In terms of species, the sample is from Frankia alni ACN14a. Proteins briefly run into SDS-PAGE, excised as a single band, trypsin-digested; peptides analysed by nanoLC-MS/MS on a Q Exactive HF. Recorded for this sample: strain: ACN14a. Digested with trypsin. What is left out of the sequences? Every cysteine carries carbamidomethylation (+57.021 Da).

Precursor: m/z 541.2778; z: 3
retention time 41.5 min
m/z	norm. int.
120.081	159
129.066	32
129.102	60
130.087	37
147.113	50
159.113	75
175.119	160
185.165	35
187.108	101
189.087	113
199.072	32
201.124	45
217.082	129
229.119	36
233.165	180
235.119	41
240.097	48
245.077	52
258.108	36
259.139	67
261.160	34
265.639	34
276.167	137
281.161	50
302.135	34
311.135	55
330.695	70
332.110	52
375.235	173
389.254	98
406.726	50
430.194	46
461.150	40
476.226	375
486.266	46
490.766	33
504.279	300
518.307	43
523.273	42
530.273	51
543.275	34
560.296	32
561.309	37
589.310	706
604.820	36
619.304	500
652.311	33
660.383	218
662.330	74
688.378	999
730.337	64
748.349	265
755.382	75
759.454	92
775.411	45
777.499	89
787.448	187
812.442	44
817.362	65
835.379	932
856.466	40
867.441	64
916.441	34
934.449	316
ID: GRFDLVVSEDEVTR
Certainty: almost certain
Mods: none; Elemental formula: C69H112N20O25; Monoisotopic mass: 1620.8107 Da; Explained intensity: 78%; Bond coverage: 10 of 13; Observed mass: 1620.812 Da; Stretches of unproven order: G1-D4
Peak identities: 120.081 = imm F, 159.113 = int(VS-CO), 175.119 = y1, 187.108 = int(VS), 189.087 = int(SE-CO), 199.072 = int(SE-H2O), 201.124 = int(VT), 217.082 = int(SE), 229.119 = int(DL), 245.077 = int(ED), 259.139 = y2-NH3, 276.167 = y2, 332.110 = int(SED), 375.235 = y3, 461.150 = int(SEDE), 476.226 = b4, 486.266 = y4-H2O, 504.279 = y4, 589.310 = b5, 619.304 = y5, 660.383 = a6, 688.378 = b6, 730.337 = y6-H2O, 748.349 = y6, 759.454 = a7, 787.448 = b7, 835.379 = y7, 856.466 = b8-H2O, 916.441 = y8-H2O, 934.449 = y8